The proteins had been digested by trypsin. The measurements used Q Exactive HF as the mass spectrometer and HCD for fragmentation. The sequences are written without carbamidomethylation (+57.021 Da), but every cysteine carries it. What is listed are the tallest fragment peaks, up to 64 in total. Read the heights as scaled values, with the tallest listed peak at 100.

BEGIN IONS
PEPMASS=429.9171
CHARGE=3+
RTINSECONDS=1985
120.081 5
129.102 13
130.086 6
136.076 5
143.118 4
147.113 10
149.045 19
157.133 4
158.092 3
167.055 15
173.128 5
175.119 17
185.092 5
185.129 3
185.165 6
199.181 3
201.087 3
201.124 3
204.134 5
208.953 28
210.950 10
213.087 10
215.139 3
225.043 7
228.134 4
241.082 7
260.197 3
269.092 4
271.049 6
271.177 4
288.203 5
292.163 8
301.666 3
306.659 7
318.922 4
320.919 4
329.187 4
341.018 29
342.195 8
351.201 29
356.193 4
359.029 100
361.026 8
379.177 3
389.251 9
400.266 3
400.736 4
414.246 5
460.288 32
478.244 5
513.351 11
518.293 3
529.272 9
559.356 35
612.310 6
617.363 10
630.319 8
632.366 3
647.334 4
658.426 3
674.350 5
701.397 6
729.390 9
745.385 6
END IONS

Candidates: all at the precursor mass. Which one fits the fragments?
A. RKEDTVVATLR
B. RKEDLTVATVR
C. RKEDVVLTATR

A
b and y ions with a match: 10 for A, 3 for B and 3 for C.

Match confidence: 0.99
Annotation:
y1-NH3: 158.092
y1: 175.119
y2-NH3: 271.177
y2: 288.203
b5-H2O++: 306.659
b6-H2O++: 356.193
y3: 389.251
b3: 414.246
y4: 460.288
b4: 529.272
y5: 559.356
b5-H2O: 612.310
b5: 630.319
y6: 658.426
a6: 701.397
b6: 729.390